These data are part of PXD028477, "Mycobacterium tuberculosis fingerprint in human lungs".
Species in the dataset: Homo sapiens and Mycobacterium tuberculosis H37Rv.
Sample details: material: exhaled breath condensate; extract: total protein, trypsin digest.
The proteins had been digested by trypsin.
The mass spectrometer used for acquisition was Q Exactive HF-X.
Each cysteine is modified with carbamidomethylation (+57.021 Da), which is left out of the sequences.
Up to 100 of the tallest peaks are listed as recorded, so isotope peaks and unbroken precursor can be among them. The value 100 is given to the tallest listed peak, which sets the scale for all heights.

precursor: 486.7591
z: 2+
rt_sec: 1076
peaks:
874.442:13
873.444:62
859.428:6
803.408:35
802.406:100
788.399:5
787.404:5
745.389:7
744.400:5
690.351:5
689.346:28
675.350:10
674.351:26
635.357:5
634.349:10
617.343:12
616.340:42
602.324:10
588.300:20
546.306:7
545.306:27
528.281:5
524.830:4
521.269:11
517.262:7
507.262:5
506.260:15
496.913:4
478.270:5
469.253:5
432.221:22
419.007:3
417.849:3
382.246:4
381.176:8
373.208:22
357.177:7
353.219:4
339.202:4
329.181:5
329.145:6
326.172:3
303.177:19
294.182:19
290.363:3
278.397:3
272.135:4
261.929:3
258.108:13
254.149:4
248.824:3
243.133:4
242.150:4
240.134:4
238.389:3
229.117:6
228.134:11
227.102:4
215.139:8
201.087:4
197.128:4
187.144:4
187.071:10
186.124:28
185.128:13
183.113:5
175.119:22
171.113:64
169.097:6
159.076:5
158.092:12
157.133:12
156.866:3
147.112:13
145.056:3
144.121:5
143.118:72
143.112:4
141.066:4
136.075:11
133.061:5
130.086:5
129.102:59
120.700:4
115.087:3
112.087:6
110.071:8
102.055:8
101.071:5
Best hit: VAGEALEGAR
Assignment confidence: 99%
Modified residues: none; Calculated monoisotopic mass: 971.5036 Da; Mass error: +0.0 ppm; Backbone bonds with an ion: 8 of 9; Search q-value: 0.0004; Protein: Probable enoyl-CoA hydratase EchA5 (Enoyl hydrase) (Unsaturated acyl-CoA hydratase) (Crotonase) (echA5, I6Y4E8); Residues: 232-241; Species: Mycobacterium tuberculosis; Measured neutral mass: 971.504 Da
Peak identities:
- y8, 802.406
- a2, 143.118
- b2, 171.113
- y9, 873.444
- y6, 616.340
- y8 iso1, 803.408
- y5, 545.306
- y1, 175.119
- y4, 432.221
- y3, 303.177
- int(AGE), 258.108
- int(AL), 185.128
- y9 iso1, 874.442
- int(AL-28), 157.133
- y1-17, 158.092
- y6 iso1, 617.343
- b3, 228.134
- int(GE), 187.071
- int(LE-28), 215.139
- E immonium, 102.055
- y7, 745.389
- b4, 357.177
- y5 iso1, 546.306
- int(AGEA), 329.145
- R-17 immonium, 112.087
- a4, 329.181
- y5-17, 528.281
- a2 iso1, 144.121
- int(GE-28), 159.076
- int(EA), 201.087
- int(LE), 243.133